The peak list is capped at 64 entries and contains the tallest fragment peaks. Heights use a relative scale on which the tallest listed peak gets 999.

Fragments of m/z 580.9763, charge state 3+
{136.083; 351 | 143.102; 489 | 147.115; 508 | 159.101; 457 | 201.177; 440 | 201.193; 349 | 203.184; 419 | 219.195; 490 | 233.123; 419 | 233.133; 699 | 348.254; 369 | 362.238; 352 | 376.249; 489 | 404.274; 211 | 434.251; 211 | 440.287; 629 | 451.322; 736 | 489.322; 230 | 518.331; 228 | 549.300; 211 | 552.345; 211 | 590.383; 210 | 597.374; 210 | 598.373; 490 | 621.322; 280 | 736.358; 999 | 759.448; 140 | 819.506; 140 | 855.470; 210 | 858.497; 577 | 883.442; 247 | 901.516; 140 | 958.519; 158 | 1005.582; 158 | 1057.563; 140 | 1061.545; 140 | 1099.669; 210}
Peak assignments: 348.254 = a1+, 376.249 = b1+, 451.322 = y1+, 598.373 = y2+, 621.322 = b3+, 736.358 = b4+, 858.497 = y4+, 883.442 = b5+, 1005.582 = y5+
Candidates:
1. [iTRAQ8plex]-AMNDFPYFK[iTRAQ8plex] (firm, 99%)
Calculated monoisotopic mass: 1739.9166 Da | Explained intensity: 34% | Bonds covered: 6 of 8 | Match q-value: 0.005 | Species: Thermococcus eurythermalis | Order not fixed by the main ion series: M2-N3, P6-Y7

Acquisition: Material from Thermococcus eurythermalis was analysed. Proteins were subjected to digestion with trypsin. The data come from TripleTOF 5600.